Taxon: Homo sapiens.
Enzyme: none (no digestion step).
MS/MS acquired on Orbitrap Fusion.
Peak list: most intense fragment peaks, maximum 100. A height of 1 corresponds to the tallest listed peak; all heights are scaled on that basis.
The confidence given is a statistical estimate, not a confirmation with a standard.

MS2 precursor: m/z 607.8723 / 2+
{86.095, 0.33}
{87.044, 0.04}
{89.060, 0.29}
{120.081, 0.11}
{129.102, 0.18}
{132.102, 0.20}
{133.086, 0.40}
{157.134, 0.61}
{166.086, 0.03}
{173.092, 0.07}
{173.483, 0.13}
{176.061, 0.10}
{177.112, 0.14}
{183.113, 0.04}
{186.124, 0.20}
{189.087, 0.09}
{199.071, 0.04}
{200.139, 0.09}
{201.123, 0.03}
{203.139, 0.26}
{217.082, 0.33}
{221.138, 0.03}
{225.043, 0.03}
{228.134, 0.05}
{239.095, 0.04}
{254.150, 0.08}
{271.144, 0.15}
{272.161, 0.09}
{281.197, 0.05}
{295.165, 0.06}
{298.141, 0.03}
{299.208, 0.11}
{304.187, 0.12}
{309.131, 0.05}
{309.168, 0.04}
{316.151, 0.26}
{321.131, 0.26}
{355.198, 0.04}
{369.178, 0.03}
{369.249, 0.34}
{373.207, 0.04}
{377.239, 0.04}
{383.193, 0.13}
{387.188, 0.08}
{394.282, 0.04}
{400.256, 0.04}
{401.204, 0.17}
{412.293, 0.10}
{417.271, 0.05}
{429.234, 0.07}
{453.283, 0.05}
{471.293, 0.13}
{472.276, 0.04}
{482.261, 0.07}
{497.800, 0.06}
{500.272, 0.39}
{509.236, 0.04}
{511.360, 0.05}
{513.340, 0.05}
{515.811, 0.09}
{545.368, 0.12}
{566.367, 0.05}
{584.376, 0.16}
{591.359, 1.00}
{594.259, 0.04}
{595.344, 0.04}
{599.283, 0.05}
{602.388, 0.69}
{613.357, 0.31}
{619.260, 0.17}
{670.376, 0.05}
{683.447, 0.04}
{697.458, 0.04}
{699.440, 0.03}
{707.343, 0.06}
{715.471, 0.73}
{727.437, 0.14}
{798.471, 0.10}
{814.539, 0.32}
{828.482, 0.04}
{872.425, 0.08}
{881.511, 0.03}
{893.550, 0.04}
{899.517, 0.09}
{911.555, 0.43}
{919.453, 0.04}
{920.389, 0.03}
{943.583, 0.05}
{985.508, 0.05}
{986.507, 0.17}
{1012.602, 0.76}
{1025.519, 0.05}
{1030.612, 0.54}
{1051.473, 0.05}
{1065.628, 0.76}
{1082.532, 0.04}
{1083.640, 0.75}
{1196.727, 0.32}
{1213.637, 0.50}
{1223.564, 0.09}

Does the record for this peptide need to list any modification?
No, nothing to report.

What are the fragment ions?
132.102 y1 | 203.139 y2 | 304.187 y3 | 417.271 y4 | 545.368 y5 | 602.388 y6 | 715.471 y7 | 814.539 y8 | 943.583 y9 | 1030.612 y10 | 515.811 y10²⁺ | 272.161 b3 | 401.204 b4 | 500.272 b5 | 613.357 b6 | 670.376 b7 | 798.471 b8 | 911.555 b9 | 1012.602 b10 | 1083.640 b11 | 584.376 y6-H2O | 697.458 y7-H2O | 254.150 b3-H2O | 383.193 b4-H2O | 482.261 b5-H2O | 595.344 b6-H2O | 893.550 b9-H2O | 497.800 b10-H2O²⁺ | 1065.628 b11-H2O | 157.134 a2 | 373.207 a4 | 472.276 a5 | 173.092 internal-TA | 183.113 internal-IS-H2O | 186.124 internal-GK | 189.087 internal-SE-CO | 199.071 internal-SE-H2O | 201.123 internal-IS | 217.082 internal-SE | 298.141 internal-SEV-H2O | 299.208 internal-IGK | 316.151 internal-SEV | 400.256 internal-GKIT | 412.293 internal-IGKI | 429.234 internal-ISEV | 86.095 imm. L/I

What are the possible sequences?
1. AISEVIGKITAL (prob. 0.99)

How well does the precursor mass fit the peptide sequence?
We calculate m/z 607.8714, so the error is +1.5 ppm.

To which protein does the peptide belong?
Centromere/kinetochore protein zw10 homolog (ZW10, O43264), residues 660 to 671.

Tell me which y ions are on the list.
y1, y2, y3, y4, y5, y6, y7, y8, y9 and y10.

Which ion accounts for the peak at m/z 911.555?
The ion b9 gives the peak at m/z 911.555; it corresponds to the first 9 residues (AISEVIGKI), charge 1+.